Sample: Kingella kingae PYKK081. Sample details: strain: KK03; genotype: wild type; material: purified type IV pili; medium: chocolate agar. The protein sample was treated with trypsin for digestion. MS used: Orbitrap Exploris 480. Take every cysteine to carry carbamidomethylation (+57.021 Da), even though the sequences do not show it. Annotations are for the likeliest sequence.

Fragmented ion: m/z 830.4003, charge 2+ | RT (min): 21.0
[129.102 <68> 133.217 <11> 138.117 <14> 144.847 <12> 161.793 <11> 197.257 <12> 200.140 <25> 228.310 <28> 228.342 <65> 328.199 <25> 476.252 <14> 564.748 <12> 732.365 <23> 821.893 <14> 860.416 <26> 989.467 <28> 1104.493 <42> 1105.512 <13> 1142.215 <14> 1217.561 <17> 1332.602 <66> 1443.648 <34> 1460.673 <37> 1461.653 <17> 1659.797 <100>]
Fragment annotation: b2+ = 200.14; b3+ = 328.20; y4+ = 476.25; y6+ = 732.37; precursor-NH3++ = 821.89; y7+ = 860.42; y8+ = 989.47; y9+ = 1104.49; y10+ = 1217.56; y11+ = 1332.60; y12-NH3+ = 1443.65; y12+ = 1460.67; precursor+ = 1659.80
Likeliest peptide: AKQDLDEQQQETAR (confidence 99%)
PTMs: none
Chemical formula: C66H110N22O28
Theoretical neutral mass: 1658.7860 Da
Backbone bonds with an ion: 8 of 13
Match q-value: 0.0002
Taxon: Kingella kingae
Measured neutral mass: 1658.786 Da
Residues the ladder does not order: A1-K2, E11-R14